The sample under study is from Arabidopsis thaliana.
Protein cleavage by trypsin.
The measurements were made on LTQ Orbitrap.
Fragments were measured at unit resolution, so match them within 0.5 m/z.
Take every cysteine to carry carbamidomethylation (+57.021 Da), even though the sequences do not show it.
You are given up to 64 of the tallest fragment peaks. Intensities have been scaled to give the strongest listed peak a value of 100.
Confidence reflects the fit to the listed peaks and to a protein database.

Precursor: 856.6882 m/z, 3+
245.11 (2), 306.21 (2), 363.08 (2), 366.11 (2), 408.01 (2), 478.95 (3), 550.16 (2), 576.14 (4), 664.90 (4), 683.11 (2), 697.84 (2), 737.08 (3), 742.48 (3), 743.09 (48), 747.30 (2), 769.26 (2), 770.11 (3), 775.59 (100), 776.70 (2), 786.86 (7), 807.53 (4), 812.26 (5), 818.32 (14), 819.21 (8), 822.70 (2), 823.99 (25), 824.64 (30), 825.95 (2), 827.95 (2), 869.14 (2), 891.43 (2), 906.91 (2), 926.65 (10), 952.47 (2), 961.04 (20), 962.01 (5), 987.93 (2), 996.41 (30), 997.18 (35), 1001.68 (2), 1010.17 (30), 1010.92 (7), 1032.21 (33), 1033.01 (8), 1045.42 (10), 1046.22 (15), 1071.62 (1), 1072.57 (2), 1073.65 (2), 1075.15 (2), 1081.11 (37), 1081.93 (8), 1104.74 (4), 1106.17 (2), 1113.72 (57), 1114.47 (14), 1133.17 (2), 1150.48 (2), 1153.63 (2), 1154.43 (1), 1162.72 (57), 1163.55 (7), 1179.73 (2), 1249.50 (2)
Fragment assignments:
775.59: b13 2+ or y20 3+
1113.72: y20-H3PO4 2+
1162.72: y20 2+ or b21-H3PO4 2+
1081.11: y19 2+
1032.21: y19-H3PO4 2+
1010.17: y17 2+
996.41: y18-H3PO4 2+
823.99: parent-H3PO4 3+
961.04: y17-H3PO4 2+
926.65: y16 2+
1045.42: y18 2+
869.14: y15 2+
1150.48: y10
550.16: b5
1153.63: y20-H2O 2+
Candidate: LMYAAS[Phospho]DNEEDVMQDVKEDSAK
ID confidence: very high
Other contenders: none found
PTMs: phosphorylation on S6
Molecular formula: C102H163N26O45PS2
Monoisotopic mass: 2567.0445 Da
Observed mass: 2567.043 Da
Order not fixed by the main ion series: L1-Y3, N8-V12, M13-K22